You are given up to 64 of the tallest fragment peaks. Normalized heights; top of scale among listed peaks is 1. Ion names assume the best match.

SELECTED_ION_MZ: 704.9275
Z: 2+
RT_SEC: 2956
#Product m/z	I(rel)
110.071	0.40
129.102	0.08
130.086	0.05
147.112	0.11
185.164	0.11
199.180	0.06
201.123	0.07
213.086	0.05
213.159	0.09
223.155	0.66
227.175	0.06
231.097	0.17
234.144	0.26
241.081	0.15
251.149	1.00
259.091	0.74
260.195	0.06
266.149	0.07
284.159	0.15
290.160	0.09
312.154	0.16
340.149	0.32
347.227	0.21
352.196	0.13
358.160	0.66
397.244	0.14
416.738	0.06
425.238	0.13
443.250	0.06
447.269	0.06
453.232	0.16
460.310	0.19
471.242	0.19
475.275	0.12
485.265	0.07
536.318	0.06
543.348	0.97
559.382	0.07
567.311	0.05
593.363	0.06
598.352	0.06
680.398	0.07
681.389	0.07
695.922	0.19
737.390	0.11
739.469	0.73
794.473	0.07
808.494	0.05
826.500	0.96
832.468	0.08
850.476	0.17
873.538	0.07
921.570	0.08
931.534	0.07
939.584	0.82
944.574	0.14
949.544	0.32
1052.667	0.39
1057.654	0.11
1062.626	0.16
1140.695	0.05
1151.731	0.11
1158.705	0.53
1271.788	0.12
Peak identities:
* 251.149 = b2
* 223.155 = a2
* 1158.705 = y11
* 110.071 = immonium H
* 949.544 = b9
* 234.144 = y2
* 347.227 = y3
* 695.922 = p-H2O++
* 460.310 = y4
* 850.476 = b8
* 1062.626 = b10
* 944.574 = y9
* 352.196 = b3
* 1271.788 = y12
* 475.275 = b9++
* 1057.654 = y10
* 147.112 = y1
* 737.390 = b7
* 129.102 = y1-H2O
* 832.468 = b8-H2O
* 559.382 = y5
* 931.534 = b9-H2O
* 873.538 = y8
* 536.318 = b5
* 416.738 = b8-H2O++
* 447.269 = b4-H2O
* 130.086 = y1-NH3
* 1140.695 = y11-H2O
Matches:
1. HLTIANSLVILSK [firm, 99%]
Formula: C64H113N17O18; Calculated monoisotopic mass: 1407.8449 Da; Precursor mass error: -3.2 ppm; Matched intensity: 40%; Observed mass: 1407.840 Da

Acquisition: Experimental condition: run type: standard. MS/MS fragmentation: HCD. No biological sample was used; the peptides were synthesised.